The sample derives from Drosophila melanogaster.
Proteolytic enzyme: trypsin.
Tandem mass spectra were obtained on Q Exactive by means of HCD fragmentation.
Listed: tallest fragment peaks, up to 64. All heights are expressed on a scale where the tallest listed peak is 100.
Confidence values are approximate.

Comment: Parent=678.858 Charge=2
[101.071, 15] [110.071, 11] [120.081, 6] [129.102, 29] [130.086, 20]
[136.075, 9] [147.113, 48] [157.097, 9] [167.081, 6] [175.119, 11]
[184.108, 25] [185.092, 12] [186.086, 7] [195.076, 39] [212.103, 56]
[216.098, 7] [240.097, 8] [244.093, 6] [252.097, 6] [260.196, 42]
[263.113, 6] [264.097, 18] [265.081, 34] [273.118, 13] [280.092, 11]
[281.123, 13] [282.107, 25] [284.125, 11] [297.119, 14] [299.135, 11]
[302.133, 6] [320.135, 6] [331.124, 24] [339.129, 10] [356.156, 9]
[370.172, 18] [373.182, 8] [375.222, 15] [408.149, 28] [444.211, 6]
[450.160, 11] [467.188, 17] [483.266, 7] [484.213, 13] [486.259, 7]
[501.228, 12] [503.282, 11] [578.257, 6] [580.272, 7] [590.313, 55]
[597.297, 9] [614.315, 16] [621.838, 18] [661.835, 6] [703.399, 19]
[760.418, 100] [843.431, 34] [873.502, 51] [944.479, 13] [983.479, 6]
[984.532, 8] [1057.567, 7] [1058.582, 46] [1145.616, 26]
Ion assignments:
147.11 → y1
260.20 → y2
375.22 → y3
503.28 → y4
590.31 → y5
703.40 → y6
760.42 → y7
873.50 → y8
1058.58 → y10
1145.62 → y11
621.84 → y12^2
212.10 → b2
299.14 → b3
356.16 → b4
484.21 → b5
597.30 → b6
129.10 → y1-H2O
130.09 → y1-NH3
486.26 → y4-NH3
984.53 → y9-NH3
195.08 → b2-NH3
281.12 → b3-H2O
282.11 → b3-NH3
339.13 → b4-NH3
467.19 → b5-NH3
580.27 → b6-NH3
184.11 → a2
157.10 → int. PS-CO
167.08 → int. PS-H2O
185.09 → int. PS
186.09 → int. GQ
216.10 → int. SQ
244.09 → int. QD
273.12 → int. SGQ
331.12 → int. SQD
370.17 → int. PSGQ
444.21 → int. LSQD
101.07 → imm(Q)
Ranked matches:
#1 NPSGQLGLSQDIK, probability 99%
Chemical formula: C57H97N17O21; Theoretical neutral mass: 1355.7045 Da; Share of listed intensity explained: 73%; Bonds covered: 12 of 12; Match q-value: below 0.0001; Protein match: CG9135 protein (Dmel\CG9135, Q9VMI5); Residues: 143-155; Species: Drosophila melanogaster; Observed mass: 1355.701 Da; Order not fixed by the main ion series: none